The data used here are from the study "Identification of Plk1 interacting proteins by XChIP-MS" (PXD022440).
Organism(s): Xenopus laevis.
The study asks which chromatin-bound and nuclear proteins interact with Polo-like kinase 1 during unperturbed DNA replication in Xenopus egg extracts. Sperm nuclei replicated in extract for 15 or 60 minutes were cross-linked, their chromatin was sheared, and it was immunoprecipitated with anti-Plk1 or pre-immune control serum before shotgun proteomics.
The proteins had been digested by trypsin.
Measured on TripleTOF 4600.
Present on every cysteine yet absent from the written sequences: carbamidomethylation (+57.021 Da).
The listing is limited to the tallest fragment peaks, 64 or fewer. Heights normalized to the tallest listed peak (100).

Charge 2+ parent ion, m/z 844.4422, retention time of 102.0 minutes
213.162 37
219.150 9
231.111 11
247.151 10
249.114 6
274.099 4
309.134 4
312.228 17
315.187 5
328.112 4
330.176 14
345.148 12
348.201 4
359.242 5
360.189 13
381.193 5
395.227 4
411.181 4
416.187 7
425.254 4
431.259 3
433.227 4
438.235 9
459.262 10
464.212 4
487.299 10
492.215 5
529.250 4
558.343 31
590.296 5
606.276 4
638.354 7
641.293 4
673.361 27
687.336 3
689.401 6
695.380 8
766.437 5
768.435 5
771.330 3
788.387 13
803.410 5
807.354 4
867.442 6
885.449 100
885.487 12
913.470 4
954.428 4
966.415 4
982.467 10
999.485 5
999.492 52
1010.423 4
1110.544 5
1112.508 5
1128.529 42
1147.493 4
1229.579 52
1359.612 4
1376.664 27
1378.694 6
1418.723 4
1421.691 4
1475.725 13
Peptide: VLVFTENPDDAQIAR, very high
Modified residues: none
Formula: C74H118N20O25
Calculated monoisotopic mass: 1686.8577 Da
Precursor error: +7.2 ppm
Measured neutral mass: 1686.870 Da
Annotation:
  359.242 y3
  487.299 y4
  558.343 y5
  673.361 y6
  788.387 y7
  885.449 y8
  999.485 y9
  1128.529 y10
  1229.579 y11
  1376.664 y12
  1475.725 y13
  213.162 b2
  312.228 b3
  867.442 y8-H2O
  982.467 y9-NH3
  606.276 y11-H2O(2+)
  1359.612 y12-NH3
  1112.508 b10-H2O